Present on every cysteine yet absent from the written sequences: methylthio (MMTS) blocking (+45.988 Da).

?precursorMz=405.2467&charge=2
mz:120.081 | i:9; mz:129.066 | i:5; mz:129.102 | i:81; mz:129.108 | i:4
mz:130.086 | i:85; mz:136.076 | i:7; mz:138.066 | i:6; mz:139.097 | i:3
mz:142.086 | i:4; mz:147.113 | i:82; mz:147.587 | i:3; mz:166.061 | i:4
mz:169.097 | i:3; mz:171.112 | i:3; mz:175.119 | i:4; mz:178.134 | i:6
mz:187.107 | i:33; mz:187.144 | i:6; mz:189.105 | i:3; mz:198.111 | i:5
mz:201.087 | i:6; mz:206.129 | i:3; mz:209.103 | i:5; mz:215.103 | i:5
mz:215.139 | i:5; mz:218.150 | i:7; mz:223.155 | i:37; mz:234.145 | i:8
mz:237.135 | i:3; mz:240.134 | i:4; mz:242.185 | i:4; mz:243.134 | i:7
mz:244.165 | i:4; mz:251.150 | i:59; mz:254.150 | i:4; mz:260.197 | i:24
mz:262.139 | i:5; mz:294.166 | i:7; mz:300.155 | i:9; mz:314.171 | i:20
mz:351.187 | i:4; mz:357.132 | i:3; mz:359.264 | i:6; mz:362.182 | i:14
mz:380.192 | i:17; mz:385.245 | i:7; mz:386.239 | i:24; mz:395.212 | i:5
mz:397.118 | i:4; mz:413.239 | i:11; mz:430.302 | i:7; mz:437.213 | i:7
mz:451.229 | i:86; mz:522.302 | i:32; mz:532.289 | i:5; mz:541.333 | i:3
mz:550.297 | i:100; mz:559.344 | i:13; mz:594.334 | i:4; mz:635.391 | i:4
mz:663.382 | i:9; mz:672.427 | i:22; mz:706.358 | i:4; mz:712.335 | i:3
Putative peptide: HLEAVIK
Reliability: secure
Mods: none | Formula: C37H64N10O10 | Theoretical neutral mass: 808.4807 Da | Matched intensity: 77% | Cleavages seen: 6 of 6 | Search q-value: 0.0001 | Residues whose order the peaks leave open: none
Labelled peaks: 129.102 [y1-H2O]; 130.086 [y1-NH3]; 147.113 [y1]; 171.112 [int(AV)]; 201.087 [int(EA)]; 215.139 [int(LE-CO)]; 223.155 [a2]; 242.185 [y2-H2O]; 243.134 [int(LE)]; 251.150 [b2]; 260.197 [y2]; 300.155 [int(EAV)]; 314.171 [int(LEA)]; 359.264 [y3]; 362.182 [b3-H2O]; 380.192 [b3]; 413.239 [int(LEAV)]; 430.302 [y4]; 451.229 [b4]; 522.302 [a5]; 532.289 [b5-H2O]; 541.333 [y5-H2O]; 550.297 [b5]; 559.344 [y5]; 635.391 [a6]; 663.382 [b6]; 672.427 [y6]

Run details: Species of origin: Marchantia polymorpha. Digestion was done with trypsin. Instrument: Orbitrap Exploris 480; fragmentation: HCD.